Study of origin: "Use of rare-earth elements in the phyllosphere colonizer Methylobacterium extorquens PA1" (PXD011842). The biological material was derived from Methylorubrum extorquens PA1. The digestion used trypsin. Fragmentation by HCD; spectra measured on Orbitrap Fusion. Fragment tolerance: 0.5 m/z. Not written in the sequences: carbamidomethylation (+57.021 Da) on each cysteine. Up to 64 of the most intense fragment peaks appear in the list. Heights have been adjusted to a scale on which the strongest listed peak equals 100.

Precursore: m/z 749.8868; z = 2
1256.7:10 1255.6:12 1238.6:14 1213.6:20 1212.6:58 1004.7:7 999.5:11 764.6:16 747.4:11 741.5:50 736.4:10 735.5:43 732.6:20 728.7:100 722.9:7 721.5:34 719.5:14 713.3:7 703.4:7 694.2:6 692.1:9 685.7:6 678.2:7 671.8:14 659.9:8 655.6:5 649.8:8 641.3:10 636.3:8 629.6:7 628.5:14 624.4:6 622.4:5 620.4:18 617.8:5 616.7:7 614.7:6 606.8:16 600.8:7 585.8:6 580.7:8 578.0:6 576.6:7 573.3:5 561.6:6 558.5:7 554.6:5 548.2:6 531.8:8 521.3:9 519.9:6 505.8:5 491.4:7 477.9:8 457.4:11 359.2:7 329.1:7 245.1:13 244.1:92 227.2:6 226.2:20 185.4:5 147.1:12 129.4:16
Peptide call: IAGSKYDPK[Carbamyl]HDPK
ID confidence: 30%
Lower-ranked matches: IAGSK[Carbamyl]YDPKHDPK [30%]; [Carbamyl]-IAGSKYDPKHDPK [20%]
Too few site-determining ions to place the modification firmly.
Measured neutral mass: 1497.759 Da
Peak assignments (best match):
244.1  y2
735.5  b7
226.2  y2-H2O
620.4  b6
764.6  y6
1238.6  b11-NH3
628.5  b11++
1255.6  b11
147.1  y1
457.4  b5
747.4  y6-NH3
1256.7  b11 M+1
736.4  b7 M+1
359.2  y3
329.1  b4
585.8  y9++
185.4  b2